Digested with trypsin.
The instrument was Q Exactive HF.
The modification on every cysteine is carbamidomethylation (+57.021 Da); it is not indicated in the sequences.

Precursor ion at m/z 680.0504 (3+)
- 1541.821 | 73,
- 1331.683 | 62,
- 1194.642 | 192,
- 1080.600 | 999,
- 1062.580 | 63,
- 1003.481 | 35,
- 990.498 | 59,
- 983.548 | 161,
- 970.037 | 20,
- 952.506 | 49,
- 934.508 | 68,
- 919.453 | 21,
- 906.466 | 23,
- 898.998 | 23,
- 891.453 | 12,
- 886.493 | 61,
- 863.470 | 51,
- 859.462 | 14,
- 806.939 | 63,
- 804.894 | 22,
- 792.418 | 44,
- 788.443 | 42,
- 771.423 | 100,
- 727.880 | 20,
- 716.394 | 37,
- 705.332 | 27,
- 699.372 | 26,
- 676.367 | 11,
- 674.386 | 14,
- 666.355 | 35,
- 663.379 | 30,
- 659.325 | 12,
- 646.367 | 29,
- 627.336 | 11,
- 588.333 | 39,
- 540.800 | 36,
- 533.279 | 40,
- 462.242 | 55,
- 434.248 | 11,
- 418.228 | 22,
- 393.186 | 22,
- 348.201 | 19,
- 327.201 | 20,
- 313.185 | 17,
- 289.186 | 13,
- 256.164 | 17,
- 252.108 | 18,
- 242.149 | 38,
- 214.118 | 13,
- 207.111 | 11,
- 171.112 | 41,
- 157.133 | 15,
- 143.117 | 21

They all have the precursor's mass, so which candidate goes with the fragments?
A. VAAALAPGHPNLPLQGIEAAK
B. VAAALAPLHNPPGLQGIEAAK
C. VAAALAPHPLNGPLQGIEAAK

Best fit: B

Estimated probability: 99%
Assignments:
ion	m/z
a2	143.12
b2	171.11
internal AAA	214.12
b3	242.15
internal HN	252.11
internal AAL	256.16
y3	289.19
b4	313.19
internal AAAL	327.20
internal PLH	348.20
y4	418.23
internal PLHN	462.24
y11(2+)	540.80
y6	588.33
y13(2+)	666.36
y7	716.39
y15(2+)	771.42
y16(2+)	806.94
y9	886.49
y18(2+)	899.00
y20(2+)	970.04
y10	983.55
y11-H2O	1062.58
y11	1080.60
y12	1194.64